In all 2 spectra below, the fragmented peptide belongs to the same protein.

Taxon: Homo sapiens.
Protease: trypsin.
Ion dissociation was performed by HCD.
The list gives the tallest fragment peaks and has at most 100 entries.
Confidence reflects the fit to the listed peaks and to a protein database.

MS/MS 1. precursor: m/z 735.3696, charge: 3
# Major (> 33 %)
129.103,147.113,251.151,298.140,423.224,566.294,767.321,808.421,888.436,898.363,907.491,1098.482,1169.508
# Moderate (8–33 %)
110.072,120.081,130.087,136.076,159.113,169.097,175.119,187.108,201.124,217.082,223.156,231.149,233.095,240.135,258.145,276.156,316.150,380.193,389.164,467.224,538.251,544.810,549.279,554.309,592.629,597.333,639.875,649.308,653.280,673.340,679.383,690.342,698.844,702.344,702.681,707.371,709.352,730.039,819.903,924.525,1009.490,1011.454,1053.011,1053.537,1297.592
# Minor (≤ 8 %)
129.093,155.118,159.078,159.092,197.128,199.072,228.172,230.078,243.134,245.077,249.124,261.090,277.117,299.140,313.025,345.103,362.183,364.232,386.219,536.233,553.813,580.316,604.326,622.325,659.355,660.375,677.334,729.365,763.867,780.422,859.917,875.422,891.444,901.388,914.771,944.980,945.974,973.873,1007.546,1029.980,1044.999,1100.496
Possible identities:
1) VSELHLEVKASLMNDDFEK	99%
Annotation: 110.072 imm H, 120.081 imm F, 129.103 y1-H2O, 130.087 y1-NH3, 147.113 y1, 159.078 int. AS, 159.113 a2, 169.097 b2-H2O, 187.108 b2, 199.072 int. SE-H2O, 201.124 int. SL, 217.082 int. SE, 223.156 int. LH-CO, 228.172 int. VK, 230.078 int. ND, 243.134 int. EL, 249.124 int. FE-CO, 251.151 int. LH, 258.145 y2-H2O, 276.156 y2, 277.117 int. FE, 298.140 b3-H2O, 316.150 b3, 345.103 int. NDD, 362.183 int. ELH-H2O, 364.232 int. LHL, 380.193 int. ELH, 423.224 y3, 467.224 int. SELH, 538.251 y4, 544.810 b10-H2O²⁺, 553.813 b10²⁺, 566.294 b5, 597.333 b11²⁺, 649.308 y11²⁺, 653.280 y5, 673.340 y17³⁺, 679.383 b6, 698.844 y12²⁺, 702.344 y18³⁺, 702.681 y18³⁺+i, 729.365 parent-H2O³⁺, 767.321 y6, 780.422 a7, 808.421 b7, 819.903 y14²⁺, 888.436 y15²⁺, 891.444 b16²⁺, 898.363 y7, 907.491 b8, 944.980 y16²⁺, 1011.454 y8, 1053.011 y18²⁺, 1098.482 y9, 1169.508 y10

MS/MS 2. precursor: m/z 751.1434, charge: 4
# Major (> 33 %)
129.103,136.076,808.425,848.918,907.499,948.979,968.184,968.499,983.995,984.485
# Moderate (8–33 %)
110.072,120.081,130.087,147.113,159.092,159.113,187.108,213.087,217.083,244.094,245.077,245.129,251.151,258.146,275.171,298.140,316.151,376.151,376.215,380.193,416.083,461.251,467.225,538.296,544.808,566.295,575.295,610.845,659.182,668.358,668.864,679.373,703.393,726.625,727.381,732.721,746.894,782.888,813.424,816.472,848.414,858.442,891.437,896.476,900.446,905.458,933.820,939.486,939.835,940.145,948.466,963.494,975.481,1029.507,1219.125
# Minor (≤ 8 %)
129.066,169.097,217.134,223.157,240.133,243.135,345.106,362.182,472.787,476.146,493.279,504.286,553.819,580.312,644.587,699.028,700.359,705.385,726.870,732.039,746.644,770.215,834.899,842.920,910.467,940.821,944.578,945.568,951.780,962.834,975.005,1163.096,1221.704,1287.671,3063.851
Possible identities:
1) VSELHLEVKASLMNDDFEKIKNWQK	99%
Annotation: 110.072 imm H, 120.081 imm F, 129.103 y1-H2O, 130.087 y1-NH3, 147.113 y1, 159.092 imm W, 159.113 a2, 169.097 b2-H2O, 187.108 b2, 217.083 int. SE, 223.157 int. LH-CO, 243.135 int. EL, 251.151 int. LH, 258.146 y2-NH3, 275.171 y2, 298.140 b3-H2O, 316.151 b3, 345.106 int. NDD, 362.182 int. ELH-H2O, 380.193 int. ELH, 461.251 y3, 467.225 int. SELH, 472.787 y7²⁺, 476.146 int. MNDD, 493.279 int. ELHL, 538.296 a5, 544.808 b10-H2O²⁺, 553.819 b10²⁺, 566.295 b5, 575.295 y4, 610.845 y9²⁺, 668.358 y10²⁺, 679.373 b6, 699.028 y17³⁺, 703.393 y5, 732.039 y18³⁺, 746.644 parent-H2O⁴⁺, 746.894 parent-NH3⁴⁺, 782.888 y12²⁺, 808.425 b7, 816.472 y6, 848.414 y13²⁺, 848.918 y13²⁺+i, 858.442 y21³⁺, 891.437 b16²⁺, 907.499 b8, 944.578 y7, 948.466 y15²⁺, 975.481 y16-NH3²⁺, 983.995 y16²⁺, 1029.507 b18²⁺

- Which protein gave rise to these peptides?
  Protein kinase C and casein kinase substrate in neurons protein 2 (PACSIN2, Q9UNF0).

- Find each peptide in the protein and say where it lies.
  VSELHLEVKASLMNDDFEK (93-111), VSELHLEVKASLMNDDFEKIKNWQK (93-117).

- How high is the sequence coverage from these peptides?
  Of the 486 residues in the protein, the peptides cover 25, or 5%.